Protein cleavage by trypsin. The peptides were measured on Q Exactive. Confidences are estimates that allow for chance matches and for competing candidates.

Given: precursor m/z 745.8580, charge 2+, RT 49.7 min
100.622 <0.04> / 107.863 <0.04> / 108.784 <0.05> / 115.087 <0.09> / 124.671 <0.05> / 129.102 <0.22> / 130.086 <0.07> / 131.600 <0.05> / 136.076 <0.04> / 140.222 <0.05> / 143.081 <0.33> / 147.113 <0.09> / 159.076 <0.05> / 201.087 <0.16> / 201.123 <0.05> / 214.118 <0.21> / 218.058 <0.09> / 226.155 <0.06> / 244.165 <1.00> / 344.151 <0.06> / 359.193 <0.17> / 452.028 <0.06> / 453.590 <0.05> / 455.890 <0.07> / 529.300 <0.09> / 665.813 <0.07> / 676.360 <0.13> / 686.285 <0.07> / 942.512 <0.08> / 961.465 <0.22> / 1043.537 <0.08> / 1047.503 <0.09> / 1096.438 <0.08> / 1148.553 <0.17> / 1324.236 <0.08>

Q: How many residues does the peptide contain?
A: 14 residues.

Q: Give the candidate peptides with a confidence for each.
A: AAAETNQEFGLDPK
P(correct): 99%

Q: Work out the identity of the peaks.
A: a2 = 115.087; y1-H2O = 129.102; y1-NH3 = 130.086; b2 = 143.081; y1 = 147.113; internal-AE = 201.087; b3 = 214.118; y2-H2O = 226.155; y2 = 244.165; y3 = 359.193; y5 = 529.300; y12-H2O^2 = 665.813; y6 = 676.360; y9 = 1047.503; y10 = 1148.553

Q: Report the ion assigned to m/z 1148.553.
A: Assignment for m/z 1148.553: y10, i.e. the last 10 residues (TNQEFGLDPK), charge 1+.